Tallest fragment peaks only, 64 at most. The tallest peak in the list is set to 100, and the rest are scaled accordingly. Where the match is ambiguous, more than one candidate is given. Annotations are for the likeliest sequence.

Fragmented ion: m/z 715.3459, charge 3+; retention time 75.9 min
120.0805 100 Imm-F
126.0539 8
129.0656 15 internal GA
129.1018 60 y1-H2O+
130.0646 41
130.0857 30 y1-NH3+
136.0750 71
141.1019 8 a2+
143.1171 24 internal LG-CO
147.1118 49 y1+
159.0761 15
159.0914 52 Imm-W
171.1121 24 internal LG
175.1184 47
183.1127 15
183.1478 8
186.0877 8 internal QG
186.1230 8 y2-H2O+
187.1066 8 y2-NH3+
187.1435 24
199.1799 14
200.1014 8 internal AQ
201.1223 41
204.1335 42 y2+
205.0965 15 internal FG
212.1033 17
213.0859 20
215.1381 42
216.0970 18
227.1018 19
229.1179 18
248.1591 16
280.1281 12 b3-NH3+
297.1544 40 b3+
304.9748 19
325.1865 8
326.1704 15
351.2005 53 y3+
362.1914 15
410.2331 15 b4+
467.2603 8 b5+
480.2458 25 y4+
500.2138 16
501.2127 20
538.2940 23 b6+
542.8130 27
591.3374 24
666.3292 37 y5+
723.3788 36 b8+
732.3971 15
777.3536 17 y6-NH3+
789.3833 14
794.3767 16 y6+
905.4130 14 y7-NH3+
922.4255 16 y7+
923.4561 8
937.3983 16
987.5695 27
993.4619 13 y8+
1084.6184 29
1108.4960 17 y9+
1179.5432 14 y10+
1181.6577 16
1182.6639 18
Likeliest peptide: PAQLGAQGLEADAQQWEFGK (0.99)
Mods: none; Elemental formula: C95H142N26O31; Explained intensity: 53%; Backbone bonds with an ion: 15 of 19; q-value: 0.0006; Organism: Mus musculus; Stretches of unproven order: P1-Q3, Q7-G8, L9-E10

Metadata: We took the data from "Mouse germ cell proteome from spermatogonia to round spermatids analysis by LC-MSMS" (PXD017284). Species sampled: Mus musculus. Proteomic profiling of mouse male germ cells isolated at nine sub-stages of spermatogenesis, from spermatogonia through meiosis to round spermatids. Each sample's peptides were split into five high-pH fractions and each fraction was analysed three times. Conditions of this sample: material: male germ cells; fraction: fraction 2. Digestion enzyme: trypsin. Note that the data were acquired on Q Exactive HF with HCD fragmentation.